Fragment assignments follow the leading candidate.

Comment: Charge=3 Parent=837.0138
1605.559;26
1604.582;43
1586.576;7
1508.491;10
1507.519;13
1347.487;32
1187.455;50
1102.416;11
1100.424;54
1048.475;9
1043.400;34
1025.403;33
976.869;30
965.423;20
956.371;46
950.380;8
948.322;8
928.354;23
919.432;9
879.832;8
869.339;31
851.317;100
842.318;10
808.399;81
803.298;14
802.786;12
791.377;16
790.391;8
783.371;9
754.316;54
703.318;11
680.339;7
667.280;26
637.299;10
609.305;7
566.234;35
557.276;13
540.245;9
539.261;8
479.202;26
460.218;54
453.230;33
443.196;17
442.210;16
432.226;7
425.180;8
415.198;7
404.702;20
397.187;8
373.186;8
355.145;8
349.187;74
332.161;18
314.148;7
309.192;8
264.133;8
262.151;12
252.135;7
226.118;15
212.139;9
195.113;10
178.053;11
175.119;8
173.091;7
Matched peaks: y1 +R 175.12 | y2 +S 262.15 | y4 +GC[Carbamidomethyl] 479.20 | y5 +S 566.23 | y6 +T 667.28 | y7 +S 754.32 | y8 +D 869.34 | y9 +S 956.37 | y10 +S 1043.40 | y11 +G 1100.42 | y12 +S 1187.46 | y13 +C[Carbamidomethyl] 1347.49 | y14 +C[Carbamidomethyl] 1507.52 | y15 +P 1604.58 | y15(2+) 802.79 | y16(2+) +P 851.32 | y17(2+) +G 879.83 | y18(2+) +P 928.35 | y19(2+) +P 976.87 | y20(2+) +P 1025.40 | b2 +[Carbamidomethyl]-AP 226.12 | b3 +F 373.19 | b4 +S 460.22 | b5 +P 557.28 | b8 +PPG 808.40 | y15-H2O 1586.58 | y16-H2O(2+) 842.32 | b4-H2O 442.21 | b5-H2O 539.26 | b8-H2O 790.39 | a4 432.23 | int(PP) 195.11 | int(PPG) 252.14 | int(PFS-H2O) 314.15 | int(PFS) 332.16 | int(PPPG) 349.19 | int(PPC[Carbamidomethyl]) 355.15
Candidate: [Carbamidomethyl]-APFSPPPGPPC[Carbamidomethyl]C[Carbamidomethyl]SGSSDSTSGC[Carbamidomethyl]SR
Match confidence: low, 45%
Also possible: none of these (low, 55%)
Observed mass: 2508.020 Da

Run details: The digestion used trypsin. The spectra come from Q Exactive, and fragmentation was by HCD.